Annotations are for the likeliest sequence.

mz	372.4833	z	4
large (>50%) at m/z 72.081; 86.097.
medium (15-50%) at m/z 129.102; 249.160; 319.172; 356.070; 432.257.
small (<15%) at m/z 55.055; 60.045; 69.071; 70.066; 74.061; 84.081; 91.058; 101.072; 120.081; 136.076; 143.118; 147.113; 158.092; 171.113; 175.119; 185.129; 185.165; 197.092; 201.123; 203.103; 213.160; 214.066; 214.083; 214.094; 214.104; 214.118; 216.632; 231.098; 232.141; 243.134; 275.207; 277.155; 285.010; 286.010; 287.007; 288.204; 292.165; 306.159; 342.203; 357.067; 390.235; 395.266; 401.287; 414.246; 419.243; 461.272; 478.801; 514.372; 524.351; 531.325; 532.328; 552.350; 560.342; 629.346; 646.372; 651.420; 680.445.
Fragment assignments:
175.119	y1
232.141	y2
319.172	y3
432.257	y4
216.632	y4++
531.325	y5
277.155	b2
478.801	b9++
158.092	y1-NH3
414.246	y4-H2O
249.160	a2
143.118	int. VA-CO
171.113	int. VA
185.165	int. VL-CO
201.123	int. LS
213.160	int. VL
292.165	int. YK
552.350	int. PGKVAV
60.045	immonium S
70.066	immonium P
72.081	immonium V
84.081	immonium K-NH3
86.097	immonium L/I
136.076	immonium Y
Interpretation: IYKPGKVAVVLSGR
Probability correct: 0.90
Mods: none
Theoretical neutral mass: 1485.9031 Da
Matched intensity: 65%
Bonds covered: 6 of 13
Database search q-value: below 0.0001
Species: Cryptococcus neoformans
Measured neutral mass: 1485.904 Da
Order not shown by the fragments: I1-Y2, K3-V9

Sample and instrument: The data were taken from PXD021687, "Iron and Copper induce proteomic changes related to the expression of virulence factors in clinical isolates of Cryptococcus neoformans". Sample source (organism): Cryptococcus neoformans VNI. The sample: strain: clinical isolate 2807 (VNI); material: cytoplasmic protein extract of yeast cells; medium: minimal medium. Peptides were produced with trypsin as the protease. Spectra from Q Exactive HF.